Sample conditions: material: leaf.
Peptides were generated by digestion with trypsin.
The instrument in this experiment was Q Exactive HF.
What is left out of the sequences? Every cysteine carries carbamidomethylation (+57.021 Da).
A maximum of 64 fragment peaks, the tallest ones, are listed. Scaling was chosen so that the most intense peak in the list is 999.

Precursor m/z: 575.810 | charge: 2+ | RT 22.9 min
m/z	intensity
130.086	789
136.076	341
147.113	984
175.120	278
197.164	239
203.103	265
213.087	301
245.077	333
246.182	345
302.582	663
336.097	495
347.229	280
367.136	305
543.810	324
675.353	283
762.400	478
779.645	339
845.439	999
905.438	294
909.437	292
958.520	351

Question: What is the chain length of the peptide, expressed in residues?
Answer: It contains 11 residues.

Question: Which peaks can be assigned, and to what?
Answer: 147.113 is y1 +K; 246.182 is y2 +V; 347.229 is y3 +T; 762.400 is y8; 909.437 is y9 +M[+15.9949]; 675.353 is b7; 905.438 is b9 +ET; 130.086 is y1-17; 845.439 is y9-64; 958.520 is y10-64; 543.810 is prec-64^2+

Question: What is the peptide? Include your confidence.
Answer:
1. KLM[+15.9949]AGSAETVK - 99%

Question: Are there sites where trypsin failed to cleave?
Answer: 1, after K1.

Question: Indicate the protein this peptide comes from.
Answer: Succinate-semialdehyde dehydrogenase (KK1_014481, A0A151SW95), residues 249 to 259.

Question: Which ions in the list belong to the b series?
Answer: b7 and b9.

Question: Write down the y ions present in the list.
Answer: y1, y2, y3, y8 and y9.